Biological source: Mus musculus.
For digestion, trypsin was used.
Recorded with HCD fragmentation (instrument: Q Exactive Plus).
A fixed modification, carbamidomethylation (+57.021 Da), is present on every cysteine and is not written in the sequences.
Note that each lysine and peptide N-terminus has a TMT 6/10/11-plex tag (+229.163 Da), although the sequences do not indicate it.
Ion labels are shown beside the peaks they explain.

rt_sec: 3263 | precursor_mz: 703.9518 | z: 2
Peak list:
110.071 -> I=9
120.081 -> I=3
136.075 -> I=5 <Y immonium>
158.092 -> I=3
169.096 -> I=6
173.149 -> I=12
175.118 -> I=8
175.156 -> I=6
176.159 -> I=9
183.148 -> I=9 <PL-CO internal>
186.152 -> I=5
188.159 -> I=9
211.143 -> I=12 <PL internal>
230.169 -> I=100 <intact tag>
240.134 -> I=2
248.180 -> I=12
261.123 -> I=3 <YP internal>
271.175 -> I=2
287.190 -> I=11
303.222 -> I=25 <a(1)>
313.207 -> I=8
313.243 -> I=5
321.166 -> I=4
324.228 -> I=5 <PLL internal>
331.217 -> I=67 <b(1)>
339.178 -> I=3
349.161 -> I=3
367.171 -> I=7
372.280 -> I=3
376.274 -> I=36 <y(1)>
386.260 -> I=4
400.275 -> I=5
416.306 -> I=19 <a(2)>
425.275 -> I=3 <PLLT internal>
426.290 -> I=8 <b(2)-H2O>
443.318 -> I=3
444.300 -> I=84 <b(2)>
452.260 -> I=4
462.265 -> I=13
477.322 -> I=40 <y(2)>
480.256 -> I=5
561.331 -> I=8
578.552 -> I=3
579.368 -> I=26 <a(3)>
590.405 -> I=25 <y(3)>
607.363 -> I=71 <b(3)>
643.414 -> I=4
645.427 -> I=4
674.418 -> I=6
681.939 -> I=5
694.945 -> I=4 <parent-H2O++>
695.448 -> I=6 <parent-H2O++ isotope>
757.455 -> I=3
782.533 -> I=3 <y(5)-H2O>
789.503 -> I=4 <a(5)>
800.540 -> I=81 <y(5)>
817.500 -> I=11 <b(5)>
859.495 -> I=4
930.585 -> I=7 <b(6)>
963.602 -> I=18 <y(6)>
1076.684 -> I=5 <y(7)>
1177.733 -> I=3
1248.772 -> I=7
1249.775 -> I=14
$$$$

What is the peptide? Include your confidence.
TLYPLLTK
Conf.: 99%

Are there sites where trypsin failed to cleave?
No missed cleavages.

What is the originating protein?
snRNA-activating protein complex subunit 3 (Snapc3, Q9D2C9), residues 334 to 341.